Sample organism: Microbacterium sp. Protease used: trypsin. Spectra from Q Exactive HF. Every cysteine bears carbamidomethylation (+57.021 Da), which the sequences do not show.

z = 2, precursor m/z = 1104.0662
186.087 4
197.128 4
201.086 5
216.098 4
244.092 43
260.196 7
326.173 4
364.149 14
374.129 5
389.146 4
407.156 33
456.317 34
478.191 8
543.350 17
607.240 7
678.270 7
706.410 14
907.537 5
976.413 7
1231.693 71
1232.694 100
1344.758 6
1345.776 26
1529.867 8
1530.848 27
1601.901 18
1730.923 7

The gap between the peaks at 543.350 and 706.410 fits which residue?
That is a gap of 163.060, so it matches tyrosine (Y) (residue mass 163.063).

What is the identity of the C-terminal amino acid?
That is lysine (K).

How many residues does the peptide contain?
The peptide has 20 residues.

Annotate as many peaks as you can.
y2 260.20, y4 456.32, y5 543.35, y6 706.41, y11 1231.69, y12 1344.76, y14 1529.87, b2 244.09, b3 407.16, b4 478.19, b5 607.24, b6 678.27, b3-H2O 389.15, a2 216.10, internal GQ 186.09, internal PV 197.13, internal AE 201.09, internal PID 326.17, internal EYA 364.15, y11 isotope 1232.69

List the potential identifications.
NEYAEAGQIPIDSIYSPVLK
Conf.: very strong
Runners-up: nothing close

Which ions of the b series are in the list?
b2, b3, b4, b5 and b6.

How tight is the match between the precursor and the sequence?
By calculation the m/z is 1104.0652, which means an error of +0.9 ppm.